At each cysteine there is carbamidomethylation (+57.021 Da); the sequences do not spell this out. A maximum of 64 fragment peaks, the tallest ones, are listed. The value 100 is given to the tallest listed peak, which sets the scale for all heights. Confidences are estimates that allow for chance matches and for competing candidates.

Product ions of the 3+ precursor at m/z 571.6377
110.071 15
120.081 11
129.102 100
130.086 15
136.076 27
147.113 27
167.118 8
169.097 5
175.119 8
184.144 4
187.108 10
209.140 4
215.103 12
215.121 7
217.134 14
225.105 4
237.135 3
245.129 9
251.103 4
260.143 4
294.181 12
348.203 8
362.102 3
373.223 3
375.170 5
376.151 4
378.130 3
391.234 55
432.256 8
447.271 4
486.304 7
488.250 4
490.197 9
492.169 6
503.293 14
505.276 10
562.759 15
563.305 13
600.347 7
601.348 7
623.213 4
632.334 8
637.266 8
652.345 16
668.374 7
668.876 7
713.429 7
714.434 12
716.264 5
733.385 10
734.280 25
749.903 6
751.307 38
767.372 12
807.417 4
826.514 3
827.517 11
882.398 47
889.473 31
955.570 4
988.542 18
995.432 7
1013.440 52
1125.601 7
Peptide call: VDYPLHVGVTEAGTVR
P(correct): 0.99
Monoisotopic mass: 1711.8893 Da
Matched intensity: 26%
Cleavages seen: 11 of 15
From protein: 4-hydroxy-3-methylbut-2-en-1-yl diphosphate synthase (flavodoxin) (ispG, A0A857DG00)
Protein positions: 193-208
Protein's organism: Dehalobacter restrictus
Residues whose order the peaks leave open: P4-L5, G8-V9, G13-V15
Peaks accounted for:
110.071 15 imm. H
120.081 11 ?
129.102 100 ?
130.086 15 ?
136.076 27 imm. Y
147.113 27 ?
167.118 8 ?
169.097 5 ?
175.119 8 y1
184.144 4 ?
187.108 10 a2
209.140 4 ?
215.103 12 b2
215.121 7 ?
217.134 14 ?
225.105 4 ?
237.135 3 ?
245.129 9 ?
251.103 4 ?
260.143 4 ?
294.181 12 ?
348.203 8 internal-PLH
362.102 3 ?
373.223 3 ?
375.170 5 ?
376.151 4 internal-DYP
378.130 3 ?
391.234 55 ?
432.256 8 y4
447.271 4 internal-PLHV
486.304 7 ?
488.250 4 ?
490.197 9 ?
492.169 6 ?
503.293 14 y5
505.276 10 ?
562.759 15 ?
563.305 13 y11 2+
600.347 7 ?
601.348 7 ?
623.213 4 ?
632.334 8 y6
637.266 8 ?
652.345 16 ?
668.374 7 y13 2+
668.876 7 y13 2+ iso1
713.429 7 ?
714.434 12 ?
716.264 5 ?
733.385 10 y7
734.280 25 ?
749.903 6 y14 2+
751.307 38 ?
767.372 12 ?
807.417 4 y15 2+
826.514 3 ?
827.517 11 ?
882.398 47 ?
889.473 31 y9
955.570 4 ?
988.542 18 y10
995.432 7 ?
1013.440 52 ?
1125.601 7 y11
Further peaks fit a co-eluting peptide: VSQLLNPTLR (2+, m/z 570.84): y4 486.304, y5 600.347, y6 713.429, y7 826.514

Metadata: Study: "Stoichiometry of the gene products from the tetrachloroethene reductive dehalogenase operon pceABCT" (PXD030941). Material from Dehalobacter restrictus was analysed. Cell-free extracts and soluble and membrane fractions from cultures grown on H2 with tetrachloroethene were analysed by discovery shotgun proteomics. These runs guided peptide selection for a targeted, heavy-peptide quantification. The digestion used trypsin. The spectra come from Orbitrap Exploris 480, and fragmentation was by HCD.